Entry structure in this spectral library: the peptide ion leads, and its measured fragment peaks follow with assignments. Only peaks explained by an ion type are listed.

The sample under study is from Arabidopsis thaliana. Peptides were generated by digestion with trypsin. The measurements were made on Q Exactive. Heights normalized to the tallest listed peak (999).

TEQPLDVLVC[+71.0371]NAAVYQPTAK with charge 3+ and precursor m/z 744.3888
416.255 686 y4
527.287 173 y5-NH3
538.327 170 int(PLDVL)
544.320 120 y5
637.399 120 int(PLDVLV)
684.321 138 b6
707.380 755 y6
783.392 422 b7
806.445 661 y7
877.481 999 y8
896.475 367 b8
948.520 354 y9
995.536 300 b9
1045.533 144 y10-NH3
1062.562 445 y10
1219.586 175 y11-NH3
1236.611 530 y11
1335.676 211 y12
Reliability: high